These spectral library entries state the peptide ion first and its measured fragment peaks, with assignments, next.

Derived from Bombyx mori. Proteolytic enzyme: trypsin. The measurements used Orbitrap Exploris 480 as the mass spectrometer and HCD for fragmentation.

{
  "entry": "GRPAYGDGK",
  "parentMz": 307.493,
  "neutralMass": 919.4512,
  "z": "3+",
  "peaks": [[101.061, 29], [101.071, 37], [102.056, 30], [110.072, 89], [112.088, 42, "immonium R-NH3"], [115.088, 71], [119.050, 29], [120.082, 33], [127.051, 53], [128.108, 56], [129.103, 371, "y1-H2O"], [130.087, 138, "y1-NH3"], [136.077, 1000, "immonium Y"], [141.104, 40, "int(PA-CO)"], [143.118, 15], [147.046, 25], [147.113, 151, "y1"], [152.083, 22], [152.985, 19], [155.082, 15], [169.099, 31, "int(PA)"], [172.108, 21], [173.058, 23, "int(GD)"], [175.120, 108], [177.617, 181], [181.934, 182], [185.166, 20], [186.124, 84, "y2-H2O"], [187.110, 35, "y2-NH3"], [197.105, 225, "b2-NH3"], [197.128, 30], [201.123, 16], [204.135, 429, "y2"], [214.131, 133, "b2"], [215.138, 23], [229.901, 98], [232.142, 19], [236.639, 68], [244.166, 21], [247.111, 41], [247.912, 75], [250.637, 36], [255.089, 27], [258.157, 24], [259.149, 109], [259.912, 377], [261.156, 21], [261.891, 30], [265.904, 97], [274.189, 26], [279.199, 23], [283.916, 29], [288.908, 64], [289.918, 63], [289.957, 72], [293.052, 123], [297.157, 49], [301.154, 30, "y3-H2O"], [302.632, 18], [311.062, 46], [311.186, 35, "b3"], [319.163, 98, "y3"], [322.157, 35], [324.875, 25], [325.078, 16], [325.204, 18], [326.677, 19], [332.173, 44], [354.227, 248, "a4"], [355.178, 17], [358.175, 37, "y4-H2O"], [376.185, 241, "y4"], [382.222, 397, "b4"], [501.244, 17], [514.276, 16], [517.285, 54], [539.248, 32, "y5"], [545.287, 23, "b5"], [954.874, 18]]
}
Match confidence: confident, 99%

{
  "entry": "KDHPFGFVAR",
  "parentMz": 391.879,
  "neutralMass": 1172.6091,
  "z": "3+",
  "peaks": [[127.088, 108], [128.108, 58], [129.103, 812], [130.087, 408], [136.077, 684], [138.067, 48], [139.088, 81], [141.103, 110], [143.119, 225], [147.114, 600], [149.024, 144], [155.083, 64], [156.078, 110], [157.134, 70], [158.094, 172, "y1-NH3"], [159.094, 55], [159.114, 130], [167.083, 76], [168.588, 82], [169.135, 53], [171.114, 193], [173.131, 98], [175.090, 74], [175.120, 729, "y1"], [177.104, 154], [181.099, 54], [184.109, 134], [187.109, 136], [191.120, 68], [197.129, 88], [199.109, 92], [199.182, 58], [205.098, 106], [207.115, 76], [209.093, 182], [212.105, 81], [216.136, 97, "a2"], [217.135, 539], [219.151, 660], [225.100, 131], [226.120, 84, "b2-H2O"], [227.104, 56, "b2-NH3"], [229.132, 168, "y2-NH3"], [234.147, 580], [235.112, 102], [236.069, 51], [244.132, 61, "b2"], [244.167, 56], [245.130, 138], [245.166, 49], [246.158, 248, "y2"], [246.184, 78], [247.144, 135], [253.095, 333], [272.175, 74], [273.163, 54], [281.089, 83], [290.650, 356], [291.148, 106], [299.165, 93], [302.139, 100], [304.166, 82, "int(GFV)"], [306.156, 50], [311.174, 107], [312.169, 110], [316.168, 58], [322.189, 63], [328.201, 55, "y3-NH3"], [330.147, 67], [331.164, 64], [332.126, 76], [340.686, 59], [345.226, 412, "y3"], [349.173, 306], [355.715, 82], [363.177, 133, "b3-H2O"], [364.164, 230, "b3-NH3"], [378.142, 104], [381.191, 249, "b3"], [382.706, 57], [416.290, 61], [423.240, 84], [448.242, 83], [449.208, 57], [492.299, 158, "y4"], [524.288, 202], [535.276, 574], [549.318, 1000, "y5"], [555.357, 53], [571.318, 243], [583.309, 137], [611.301, 156], [621.343, 136], [635.302, 99], [646.346, 76], [664.337, 92], [665.318, 69], [682.345, 451], [696.388, 461, "y6"], [793.441, 276, "y7"]]
}
Match confidence: confident, 99%

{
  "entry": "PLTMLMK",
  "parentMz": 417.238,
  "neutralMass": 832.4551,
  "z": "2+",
  "peaks": [[101.108, 14, "immonium K"], [104.054, 325, "immonium M"], [104.063, 16], [110.072, 10], [112.088, 16], [115.086, 11], [120.082, 196], [128.108, 60], [129.103, 343, "y1-H2O"], [129.115, 15], [130.067, 99], [130.087, 297, "y1-NH3"], [136.077, 45], [141.103, 29], [147.114, 447, "y1"], [157.098, 32], [159.093, 26], [169.135, 14], [170.061, 34], [175.120, 59], [183.150, 1000, "a2"], [185.129, 12], [187.089, 13], [187.145, 19, "int(LT-CO)"], [197.130, 29, "int(LT-H2O)"], [205.102, 99, "int(TM-CO)"], [207.114, 17], [208.123, 14], [211.146, 222, "b2"], [215.086, 13, "int(TM-H2O)"], [215.141, 58, "int(LT)"], [217.138, 69, "int(ML-CO)"], [228.296, 12], [233.097, 322, "int(TM)"], [233.165, 41], [241.193, 16], [245.133, 76, "int(ML)"], [260.144, 61, "y2-H2O"], [261.162, 11], [263.141, 12], [268.167, 15], [272.137, 14], [278.155, 429, "y2"], [283.148, 13], [289.164, 80], [294.183, 82, "b3-H2O"], [300.175, 10], [301.159, 28], [302.157, 10], [312.194, 197, "b3"], [328.123, 15], [328.171, 200, "int(LTM-H2O)"], [328.220, 14], [330.150, 17], [342.187, 12], [346.182, 416, "int(LTM)"], [349.227, 20], [356.168, 10], [367.239, 11], [376.176, 14, "int(MLM)"], [389.270, 14], [391.240, 216, "y3"], [397.230, 26], [399.208, 24], [401.223, 17], [404.189, 21], [408.231, 26, "precursor-H2O²⁺"], [415.240, 56, "a4"], [425.223, 78, "b4-H2O"], [431.273, 51], [437.218, 15], [441.255, 19], [443.235, 161, "b4"], [449.227, 11], [459.269, 90, "int(LTML)"], [477.223, 43, "int(TMLM)"], [515.222, 11], [522.281, 119, "y4"], [528.328, 57, "a5"], [531.292, 19], [533.238, 29], [538.310, 45, "b5-H2O"], [556.323, 45, "b5"], [600.282, 17], [605.318, 20, "y5-H2O"], [611.359, 12], [622.312, 13], [623.330, 517, "y5"], [633.317, 13], [678.357, 16], [687.315, 43], [718.403, 63, "y6-H2O"], [719.418, 15], [736.415, 381, "y6"]]
}
Match confidence: confident, 99%